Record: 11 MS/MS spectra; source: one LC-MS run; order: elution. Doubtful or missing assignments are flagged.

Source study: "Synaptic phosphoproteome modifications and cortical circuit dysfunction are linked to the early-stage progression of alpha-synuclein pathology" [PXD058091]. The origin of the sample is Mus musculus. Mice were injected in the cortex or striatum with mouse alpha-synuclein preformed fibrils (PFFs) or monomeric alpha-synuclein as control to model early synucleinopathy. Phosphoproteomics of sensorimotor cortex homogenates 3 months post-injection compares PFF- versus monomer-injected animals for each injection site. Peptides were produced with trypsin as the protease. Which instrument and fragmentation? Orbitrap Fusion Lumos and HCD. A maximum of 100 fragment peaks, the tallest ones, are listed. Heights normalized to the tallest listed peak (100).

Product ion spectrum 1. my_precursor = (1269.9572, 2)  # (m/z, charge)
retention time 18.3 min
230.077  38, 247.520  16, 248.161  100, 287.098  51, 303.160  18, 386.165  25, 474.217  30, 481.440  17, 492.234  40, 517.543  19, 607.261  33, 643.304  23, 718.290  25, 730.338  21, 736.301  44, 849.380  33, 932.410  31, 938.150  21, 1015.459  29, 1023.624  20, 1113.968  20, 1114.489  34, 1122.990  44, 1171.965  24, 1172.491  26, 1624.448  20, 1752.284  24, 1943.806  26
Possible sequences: {"NDGVKESS(ph)ES(ph)T(ph)NTTIEDEDTK": 0.25, "NDGVKESS(ph)ES(ph)TNT(ph)TIEDEDTK": 0.15, "NDGVKESS(ph)EST(ph)NT(ph)TIEDEDTK": 0.10, "NDGVKESS(ph)ES(ph)TNTT(ph)IEDEDTK": 0.10}
The peaks do not settle the modification site.
Labelled peaks for the first candidate:
- b2, 230.077
- y2, 248.161
- b3, 287.098
- b4, 386.165
- y4-H2O, 474.217
- y4, 492.234
- y5, 607.261
- b6, 643.304
- y6-H2O, 718.290
- b7, 730.338
- y6, 736.301
- y7, 849.380
- y8-H2O, 932.410

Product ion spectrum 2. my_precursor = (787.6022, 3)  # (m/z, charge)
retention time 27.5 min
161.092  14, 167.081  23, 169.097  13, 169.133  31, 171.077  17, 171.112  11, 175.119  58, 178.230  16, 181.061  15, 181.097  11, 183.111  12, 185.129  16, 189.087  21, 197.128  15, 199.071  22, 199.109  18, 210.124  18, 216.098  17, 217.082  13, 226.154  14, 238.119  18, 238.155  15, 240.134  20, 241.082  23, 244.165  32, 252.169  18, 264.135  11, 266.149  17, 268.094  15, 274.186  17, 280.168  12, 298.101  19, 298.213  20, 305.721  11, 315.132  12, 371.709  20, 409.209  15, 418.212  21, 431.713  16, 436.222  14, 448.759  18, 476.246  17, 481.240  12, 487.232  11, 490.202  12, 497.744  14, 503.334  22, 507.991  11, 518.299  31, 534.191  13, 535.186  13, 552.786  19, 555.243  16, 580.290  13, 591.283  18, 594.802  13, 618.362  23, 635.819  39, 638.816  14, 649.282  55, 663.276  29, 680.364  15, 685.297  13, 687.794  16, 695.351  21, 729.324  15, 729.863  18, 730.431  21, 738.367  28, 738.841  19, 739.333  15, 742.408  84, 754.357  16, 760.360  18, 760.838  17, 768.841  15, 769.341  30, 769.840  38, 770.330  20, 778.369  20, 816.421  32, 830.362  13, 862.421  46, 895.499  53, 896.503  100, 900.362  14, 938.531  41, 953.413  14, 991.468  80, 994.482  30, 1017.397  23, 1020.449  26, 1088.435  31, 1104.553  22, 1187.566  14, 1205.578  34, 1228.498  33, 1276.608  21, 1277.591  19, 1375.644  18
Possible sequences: {"ESS(ph)ES(ph)T(ph)NT(ph)TIEDEDTKVR": 0.30, "ES(ph)S(ph)ES(ph)T(ph)NTTIEDEDTKVR": 0.15, "ESS(ph)ES(ph)T(ph)NTT(ph)IEDEDTKVR": 0.10, "ES(ph)SES(ph)T(ph)NT(ph)TIEDEDTKVR": 0.05}
The peaks do not settle the modification site.
Labelled peaks for the first candidate:
- y1, 175.119
- a2, 189.087
- b2-H2O, 199.071
- b2, 217.082
- y4(2+), 252.169
- y2, 274.186
- y7(2+), 431.713
- y8-H2O(2+), 487.232
- y4, 503.334
- y9(2+), 552.786
- y10-NH3(2+), 594.802
- y5, 618.362
- y11-NH3(2+), 685.297
- y7, 862.421
- y8, 991.468
- y9, 1104.553
- y10, 1205.578

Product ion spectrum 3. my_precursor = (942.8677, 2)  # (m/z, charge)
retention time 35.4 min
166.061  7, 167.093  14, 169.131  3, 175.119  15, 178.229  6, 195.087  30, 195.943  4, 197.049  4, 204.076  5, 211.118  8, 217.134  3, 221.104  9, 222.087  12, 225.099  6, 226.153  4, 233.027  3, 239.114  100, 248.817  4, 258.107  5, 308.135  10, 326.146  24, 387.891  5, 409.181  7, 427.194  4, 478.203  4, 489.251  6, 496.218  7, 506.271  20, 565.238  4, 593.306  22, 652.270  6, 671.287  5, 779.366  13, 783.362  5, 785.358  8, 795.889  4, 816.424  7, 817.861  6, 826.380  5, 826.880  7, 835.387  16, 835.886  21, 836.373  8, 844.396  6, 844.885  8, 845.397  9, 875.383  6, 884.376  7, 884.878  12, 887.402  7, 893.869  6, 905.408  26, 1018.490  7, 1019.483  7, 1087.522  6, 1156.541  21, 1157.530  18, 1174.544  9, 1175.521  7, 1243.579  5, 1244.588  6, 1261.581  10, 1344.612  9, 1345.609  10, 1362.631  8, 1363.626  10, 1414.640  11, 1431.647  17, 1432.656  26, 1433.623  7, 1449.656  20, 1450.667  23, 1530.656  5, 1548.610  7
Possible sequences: {"THSTS(ph)SSIGS(ph)GESPFSR with an M+1 precursor": 0.45, "THSTSSS(ph)IGS(ph)GESPFSR with an M+1 precursor": 0.25, "THSTSS(ph)SIGS(ph)GESPFSR with an M+1 precursor": 0.25}
The peaks do not settle the modification site.
Labelled peaks for the first candidate:
- y1, 175.119
- a2, 211.118
- b2-H2O, 221.104
- b2, 239.114
- b3-H2O, 308.135
- b3, 326.146
- b4-H2O, 409.181
- b4, 427.194
- y4-NH3, 489.251
- b5-H3PO4, 496.218
- y4, 506.271
- y5, 593.306
- y7, 779.366
- b8-H3PO4, 783.362
- y9-H3PO4, 905.408
- y10-H3PO4, 1018.490

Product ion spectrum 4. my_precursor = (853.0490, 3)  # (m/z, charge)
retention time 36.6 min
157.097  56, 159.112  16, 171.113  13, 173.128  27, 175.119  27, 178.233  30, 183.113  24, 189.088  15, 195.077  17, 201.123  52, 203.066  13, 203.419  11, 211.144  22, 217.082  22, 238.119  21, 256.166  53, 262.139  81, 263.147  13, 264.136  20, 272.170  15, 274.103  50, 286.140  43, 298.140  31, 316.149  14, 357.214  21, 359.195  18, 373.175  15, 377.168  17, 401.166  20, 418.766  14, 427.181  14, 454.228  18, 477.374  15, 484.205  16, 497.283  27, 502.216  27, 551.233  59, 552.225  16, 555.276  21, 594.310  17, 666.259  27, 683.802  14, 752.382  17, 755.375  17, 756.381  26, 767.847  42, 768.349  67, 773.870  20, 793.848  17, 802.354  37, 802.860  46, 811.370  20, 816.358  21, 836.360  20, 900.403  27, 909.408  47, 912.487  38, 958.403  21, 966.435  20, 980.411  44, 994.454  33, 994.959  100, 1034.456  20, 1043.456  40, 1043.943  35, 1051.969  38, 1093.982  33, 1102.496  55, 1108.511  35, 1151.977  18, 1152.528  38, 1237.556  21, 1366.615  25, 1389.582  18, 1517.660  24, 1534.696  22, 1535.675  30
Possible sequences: {"GVVTN(deam)GLDVS(ph)PAEEKKGEDSSDDK": 0.90}
Modifications: deamidation on N5 and phosphorylation on S10
Labelled peaks:
- b2, 157.097
- int(GL), 171.113
- int(VT-CO), 173.128
- int(VT-H2O), 183.113
- y3(2+), 189.088
- int(VT), 201.123
- int(DS), 203.066
- int(TN(deam)), 217.082
- b3, 256.166
- y2, 262.139
- int(TN(deam)G), 274.103
- int(N(deam)GL), 286.140
- int(PAE), 298.140
- int(VTN(deam)), 316.149
- b4, 357.214
- int(VTN(deam)G), 373.175
- y3, 377.168
- int(N(deam)GLD), 401.166
- int(PAEE), 427.181
- b5-H2O, 454.228
- y5, 551.233
- int(PAEEK), 555.276
- y6, 666.259
- y12(2+), 683.802
- y14(2+), 767.847
- y14(2+) 13C, 768.349
- y15-H3PO4(2+), 802.354
- y15-H3PO4(2+) 13C, 802.860
- y17-H3PO4(2+), 909.408
- y17(2+), 958.403
- y9, 980.411
- y19-H3PO4(2+), 994.454
- b19-H2O(2+), 994.959
- y19-H2O(2+), 1034.456
- y19(2+), 1043.456
- y20-H3PO4(2+), 1051.969
- b11-H2O, 1102.496
- y10, 1108.511
- y11, 1237.556
- y12, 1366.615
- y14-NH3, 1517.660
- y14, 1534.696

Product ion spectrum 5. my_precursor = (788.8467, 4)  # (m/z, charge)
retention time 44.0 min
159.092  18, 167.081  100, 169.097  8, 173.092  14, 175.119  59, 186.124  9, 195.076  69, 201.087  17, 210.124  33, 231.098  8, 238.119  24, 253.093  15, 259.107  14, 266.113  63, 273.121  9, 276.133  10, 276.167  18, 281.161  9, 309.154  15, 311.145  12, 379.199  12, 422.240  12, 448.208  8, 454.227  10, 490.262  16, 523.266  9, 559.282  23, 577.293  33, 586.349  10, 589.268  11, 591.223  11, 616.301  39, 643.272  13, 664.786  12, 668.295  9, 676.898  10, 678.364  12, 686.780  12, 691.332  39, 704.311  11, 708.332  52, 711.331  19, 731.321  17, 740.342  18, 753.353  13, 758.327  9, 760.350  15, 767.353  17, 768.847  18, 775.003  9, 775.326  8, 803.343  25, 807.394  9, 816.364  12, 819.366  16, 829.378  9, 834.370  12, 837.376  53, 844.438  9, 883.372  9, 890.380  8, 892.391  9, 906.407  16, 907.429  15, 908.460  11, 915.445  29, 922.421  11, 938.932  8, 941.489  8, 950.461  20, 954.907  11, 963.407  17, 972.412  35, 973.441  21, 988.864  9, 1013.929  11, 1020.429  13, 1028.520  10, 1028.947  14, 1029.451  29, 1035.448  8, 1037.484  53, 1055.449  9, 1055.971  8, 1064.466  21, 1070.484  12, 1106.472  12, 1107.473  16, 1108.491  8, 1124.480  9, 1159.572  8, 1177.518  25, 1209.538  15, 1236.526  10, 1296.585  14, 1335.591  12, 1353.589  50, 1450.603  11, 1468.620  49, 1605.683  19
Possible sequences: {"AEVGKDESVIT(ph)EEMN(deam)GKEMSPGHGPGETR": 0.85}
Modifications: phosphorylation on T11 and deamidation on N15
Labelled peaks:
- a2, 173.092
- y1, 175.119
- b2, 201.087
- y2, 276.167
- y9(2+), 454.227
- y5, 559.282
- y6, 616.301
- b7-H2O, 711.331
- y7, 753.353
- y15-H2O(2+), 768.847
- b8, 816.364
- y16-H2O(2+), 834.370
- y9, 907.429
- b9, 915.445
- y18-H2O(2+), 963.407
- y18(2+), 972.412
- y19-H3PO4(2+), 1013.929
- b10, 1028.520
- y20-H3PO4(2+), 1070.484
- y11-NH3, 1108.491
- b11, 1209.538
- y12-H2O, 1236.526
- b13-NH3, 1450.603

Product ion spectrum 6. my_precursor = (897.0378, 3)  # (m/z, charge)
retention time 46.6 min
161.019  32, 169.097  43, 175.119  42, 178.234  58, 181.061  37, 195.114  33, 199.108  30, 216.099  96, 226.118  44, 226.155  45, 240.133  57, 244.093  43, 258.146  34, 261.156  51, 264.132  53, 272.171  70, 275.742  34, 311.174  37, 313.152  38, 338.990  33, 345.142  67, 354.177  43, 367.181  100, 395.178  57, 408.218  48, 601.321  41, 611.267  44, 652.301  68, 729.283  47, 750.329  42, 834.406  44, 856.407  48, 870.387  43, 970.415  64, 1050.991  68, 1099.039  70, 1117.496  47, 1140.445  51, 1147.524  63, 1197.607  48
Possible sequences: no reliable match

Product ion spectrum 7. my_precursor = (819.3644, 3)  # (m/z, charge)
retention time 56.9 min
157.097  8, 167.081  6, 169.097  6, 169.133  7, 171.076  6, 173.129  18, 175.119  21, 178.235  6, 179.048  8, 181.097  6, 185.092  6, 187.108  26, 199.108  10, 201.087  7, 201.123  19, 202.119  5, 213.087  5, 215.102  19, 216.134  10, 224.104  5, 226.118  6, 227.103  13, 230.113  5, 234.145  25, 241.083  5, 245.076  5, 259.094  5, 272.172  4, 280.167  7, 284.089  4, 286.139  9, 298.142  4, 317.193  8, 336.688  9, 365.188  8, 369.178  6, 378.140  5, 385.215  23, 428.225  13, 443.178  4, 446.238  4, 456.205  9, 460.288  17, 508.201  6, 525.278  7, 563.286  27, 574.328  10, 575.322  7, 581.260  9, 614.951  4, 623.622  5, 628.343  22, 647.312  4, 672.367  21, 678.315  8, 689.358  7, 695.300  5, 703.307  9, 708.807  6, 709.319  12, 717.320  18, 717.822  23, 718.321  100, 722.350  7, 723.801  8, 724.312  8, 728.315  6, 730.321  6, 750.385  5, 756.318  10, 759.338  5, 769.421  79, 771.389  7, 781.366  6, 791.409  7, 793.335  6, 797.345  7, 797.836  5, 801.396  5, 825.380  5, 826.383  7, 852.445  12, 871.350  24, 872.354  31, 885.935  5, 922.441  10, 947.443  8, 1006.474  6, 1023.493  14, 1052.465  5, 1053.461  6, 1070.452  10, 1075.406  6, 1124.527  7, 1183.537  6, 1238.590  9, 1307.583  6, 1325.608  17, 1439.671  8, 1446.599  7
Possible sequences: {"KDLY(ph)ANN(deam)VMSGGTTMYPGIADR with an M+1 precursor": 0.40, "KDLY(ph)AN(deam)NVMSGGTTMYPGIADR with an M+1 precursor": 0.30, "KDLY(ph)ANNVMSGGTTMYPGIADR with an M+2 precursor": 0.15}
A deamidated peptide is hard to tell from a heavier isotope of the unmodified one.
Labelled peaks for the first candidate:
- y1, 175.119
- y3(2+), 181.097
- a2, 216.134
- b2-H2O, 226.118
- b2-NH3, 227.103
- y6, 628.343
- y7, 791.409
- y8, 922.441
- y9-NH3, 1006.474
- y9, 1023.493
- y10, 1124.527
- y12, 1238.590
- y13-H2O, 1307.583
- y13, 1325.608

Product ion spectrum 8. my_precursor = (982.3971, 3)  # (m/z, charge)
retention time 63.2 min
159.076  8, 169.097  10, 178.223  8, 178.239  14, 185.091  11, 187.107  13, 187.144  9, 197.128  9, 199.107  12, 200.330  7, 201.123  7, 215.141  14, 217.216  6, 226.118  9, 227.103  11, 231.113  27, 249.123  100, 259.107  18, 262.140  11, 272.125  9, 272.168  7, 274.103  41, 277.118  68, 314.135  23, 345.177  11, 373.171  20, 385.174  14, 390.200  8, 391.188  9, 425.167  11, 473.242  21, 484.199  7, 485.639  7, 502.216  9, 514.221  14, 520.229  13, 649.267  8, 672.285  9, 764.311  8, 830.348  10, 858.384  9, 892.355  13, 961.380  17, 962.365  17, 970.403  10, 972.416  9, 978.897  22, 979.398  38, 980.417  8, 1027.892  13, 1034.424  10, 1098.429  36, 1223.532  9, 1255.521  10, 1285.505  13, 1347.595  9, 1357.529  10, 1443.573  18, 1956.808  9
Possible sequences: {"EFITGDVEPTDAESAWHS(ph)ENEEEDK with an M+1 precursor": 0.60, "EFITGDVEPTDAES(ph)AWHSENEEEDK with an M+1 precursor": 0.15, "EFITGDVEPT(ph)DAESAWHSENEEEDK with an M+1 precursor": 0.10}
The peaks do not settle the modification site.
Labelled peaks for the first candidate:
- a2, 249.123
- b2-H2O, 259.107
- y2, 262.140
- int(GDV), 272.125
- int(TGD), 274.103
- b2, 277.118
- int(PTD), 314.135
- y3-H2O, 373.171
- int(PTDA), 385.174
- b3, 390.200
- y3, 391.188
- b4-H2O, 473.242
- y4-H2O, 502.216
- y4, 520.229
- y5, 649.267
- y7, 892.355
- y8-H3PO4, 961.380
- y9-H3PO4, 1098.429

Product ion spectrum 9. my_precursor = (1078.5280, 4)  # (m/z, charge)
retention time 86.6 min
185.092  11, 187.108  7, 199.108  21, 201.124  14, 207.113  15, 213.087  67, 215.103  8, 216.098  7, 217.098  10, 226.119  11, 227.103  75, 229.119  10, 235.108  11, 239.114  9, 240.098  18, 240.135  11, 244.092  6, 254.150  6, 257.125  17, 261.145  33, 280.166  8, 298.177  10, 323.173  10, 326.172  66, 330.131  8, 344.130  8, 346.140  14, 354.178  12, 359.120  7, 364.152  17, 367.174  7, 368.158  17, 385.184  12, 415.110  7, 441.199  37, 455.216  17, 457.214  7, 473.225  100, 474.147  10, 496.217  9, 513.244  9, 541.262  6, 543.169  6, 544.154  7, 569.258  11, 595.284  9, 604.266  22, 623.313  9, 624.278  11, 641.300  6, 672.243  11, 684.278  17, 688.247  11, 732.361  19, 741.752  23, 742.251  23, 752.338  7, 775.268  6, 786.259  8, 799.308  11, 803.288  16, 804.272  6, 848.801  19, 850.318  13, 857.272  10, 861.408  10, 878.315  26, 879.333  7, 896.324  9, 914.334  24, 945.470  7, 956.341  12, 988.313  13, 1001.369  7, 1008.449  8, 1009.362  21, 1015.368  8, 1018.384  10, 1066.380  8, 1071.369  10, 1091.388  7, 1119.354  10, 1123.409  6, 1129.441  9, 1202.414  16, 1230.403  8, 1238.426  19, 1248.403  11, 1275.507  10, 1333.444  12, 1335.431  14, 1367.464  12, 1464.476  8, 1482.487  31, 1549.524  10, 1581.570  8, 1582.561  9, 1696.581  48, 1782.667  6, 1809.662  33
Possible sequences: {"QQQQQQQQQQQQQEQLYKMQHWQPVYPPPSHPQR": 0.60}
Labelled peaks:
- b2-H2O, 239.114
- b2-NH3, 240.098
- b2, 257.125
- b3-H2O, 367.174
- b3-NH3, 368.158
- b3, 385.184
- b4-NH3, 496.217
- b4, 513.244
- b5-NH3, 624.278
- b5, 641.300
- b6-NH3, 752.338
- b8-NH3, 1008.449

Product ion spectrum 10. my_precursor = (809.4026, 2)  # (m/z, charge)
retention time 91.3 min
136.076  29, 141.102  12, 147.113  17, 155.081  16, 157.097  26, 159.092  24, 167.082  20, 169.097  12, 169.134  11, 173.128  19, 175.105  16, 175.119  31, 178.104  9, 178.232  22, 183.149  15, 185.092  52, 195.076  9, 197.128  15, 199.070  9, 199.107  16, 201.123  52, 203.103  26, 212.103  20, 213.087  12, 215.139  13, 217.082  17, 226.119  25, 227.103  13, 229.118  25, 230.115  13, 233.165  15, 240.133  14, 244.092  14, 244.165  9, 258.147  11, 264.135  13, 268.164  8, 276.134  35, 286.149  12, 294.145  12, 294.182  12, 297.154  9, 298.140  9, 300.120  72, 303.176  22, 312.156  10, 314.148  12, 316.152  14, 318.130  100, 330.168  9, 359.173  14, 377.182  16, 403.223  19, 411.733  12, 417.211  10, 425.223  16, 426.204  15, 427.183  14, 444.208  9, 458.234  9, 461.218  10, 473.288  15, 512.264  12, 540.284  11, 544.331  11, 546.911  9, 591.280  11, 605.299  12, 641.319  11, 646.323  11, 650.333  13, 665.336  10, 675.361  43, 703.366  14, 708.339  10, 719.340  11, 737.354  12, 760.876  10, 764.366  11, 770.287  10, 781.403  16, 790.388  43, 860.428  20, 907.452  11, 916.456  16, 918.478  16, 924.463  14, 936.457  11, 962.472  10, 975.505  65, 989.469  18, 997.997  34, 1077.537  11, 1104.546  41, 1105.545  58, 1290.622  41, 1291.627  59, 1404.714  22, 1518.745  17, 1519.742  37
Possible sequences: {"VDLWEGKDMAAVQR": 0.99}
Modifications: none
Labelled peaks:
- imm. W, 159.092
- y1, 175.119
- y2-NH3, 286.149
- y2, 303.176
- y4, 473.288
- y6, 675.361
- y7, 790.388
- y8, 918.478
- y9, 975.505
- y10, 1104.546
- y11, 1290.622
- y11 13C, 1291.627
- y13, 1518.745

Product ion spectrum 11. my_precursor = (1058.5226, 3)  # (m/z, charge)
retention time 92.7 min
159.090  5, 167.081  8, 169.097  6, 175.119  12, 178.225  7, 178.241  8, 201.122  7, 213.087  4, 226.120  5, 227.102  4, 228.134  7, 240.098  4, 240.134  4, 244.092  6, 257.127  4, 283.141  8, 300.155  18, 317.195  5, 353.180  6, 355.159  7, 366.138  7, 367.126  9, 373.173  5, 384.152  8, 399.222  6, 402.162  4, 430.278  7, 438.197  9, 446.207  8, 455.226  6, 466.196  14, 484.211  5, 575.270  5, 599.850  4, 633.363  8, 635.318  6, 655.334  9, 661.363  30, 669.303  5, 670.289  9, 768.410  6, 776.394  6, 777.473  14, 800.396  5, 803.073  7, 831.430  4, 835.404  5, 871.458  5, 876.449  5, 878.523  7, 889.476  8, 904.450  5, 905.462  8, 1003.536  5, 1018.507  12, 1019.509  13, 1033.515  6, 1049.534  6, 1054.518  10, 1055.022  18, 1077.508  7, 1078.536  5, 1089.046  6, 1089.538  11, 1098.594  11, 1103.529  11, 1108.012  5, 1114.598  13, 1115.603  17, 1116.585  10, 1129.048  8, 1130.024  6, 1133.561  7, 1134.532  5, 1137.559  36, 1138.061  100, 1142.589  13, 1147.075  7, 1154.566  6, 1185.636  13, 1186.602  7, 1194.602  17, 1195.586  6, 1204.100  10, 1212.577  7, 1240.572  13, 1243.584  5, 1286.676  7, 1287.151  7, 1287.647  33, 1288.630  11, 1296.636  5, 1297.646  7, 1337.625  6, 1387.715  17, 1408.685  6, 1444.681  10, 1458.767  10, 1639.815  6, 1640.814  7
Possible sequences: {"ADIVQQLLQ(deam)QGAS(ph)PNAATTSGYTPLHLAAR": 0.40, "ADIVQQLLQQGAS(ph)PN(deam)AATTSGYTPLHLAAR": 0.20, "ADIVQQLLQQGAS(ph)PNAATTSGYTPLHLAAR with an M+1 precursor": 0.15, "ADIVQQLLQQ(deam)GAS(ph)PNAATTSGYTPLHLAAR": 0.10}
A deamidated peptide is hard to tell from a heavier isotope of the unmodified one.
Labelled peaks for the first candidate:
- y1, 175.119
- b3, 300.155
- y3, 317.195
- b4, 399.222
- y4, 430.278
- b6, 655.334
- b7, 768.410
- y7, 777.473
- y8, 878.523
- y18-H3PO4(2+), 905.462
- y21-H3PO4(2+), 1033.515
- y10, 1098.594
- y23-H3PO4(2+), 1154.566
- y11, 1185.636
- y12, 1286.676
- y13, 1387.715
- y14, 1458.767